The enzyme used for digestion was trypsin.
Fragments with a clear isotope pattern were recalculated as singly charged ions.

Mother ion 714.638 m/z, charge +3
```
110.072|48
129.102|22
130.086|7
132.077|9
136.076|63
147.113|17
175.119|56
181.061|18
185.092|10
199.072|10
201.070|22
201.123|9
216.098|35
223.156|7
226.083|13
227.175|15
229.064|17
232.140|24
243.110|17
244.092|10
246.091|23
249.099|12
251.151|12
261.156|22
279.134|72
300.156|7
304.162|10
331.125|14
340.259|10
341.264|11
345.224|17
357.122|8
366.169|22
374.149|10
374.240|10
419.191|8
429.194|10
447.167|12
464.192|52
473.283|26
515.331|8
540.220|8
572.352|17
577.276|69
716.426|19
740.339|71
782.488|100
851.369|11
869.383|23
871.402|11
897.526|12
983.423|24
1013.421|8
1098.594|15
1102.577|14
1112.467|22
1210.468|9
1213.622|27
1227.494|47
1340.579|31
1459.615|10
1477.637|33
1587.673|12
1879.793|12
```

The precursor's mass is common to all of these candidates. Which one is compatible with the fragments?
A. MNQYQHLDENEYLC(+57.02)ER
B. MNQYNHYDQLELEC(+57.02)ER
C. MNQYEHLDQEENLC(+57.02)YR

The answer is MNQYQHLDENEYLC(+57.02)ER, option A. A count of matched b and y ions gives 13 for A, 5 for B and 4 for C.

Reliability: very strong
Explained peaks: y5 (740.339) | y4 (577.276) | Y immonium (136.076) | y1 (175.119) | y3 (464.192) | H immonium (110.072) | y9 (1227.494) | internal-EN-28 (216.098) | y11 (1477.637) | y10 (1340.579) | y7 (983.423) | b2 (246.091) | y6 (869.383) | y8 (1112.467) | internal-NQ (243.110) | b2-17 (229.064) | internal-EN-18 (226.083) | y3-17 (447.167) | internal-HL (251.151) | y14-17 (1879.793) | y12-18 (1587.673) | y6-18 (851.369) | y11-18 (1459.615) | internal-EN (244.092) | internal-YQH (429.194) | b3 (374.149) | y2 (304.162) | y9-17 (1210.468) | b8-17 (1013.421) | b3-17 (357.122) | internal-HL-28 (223.156)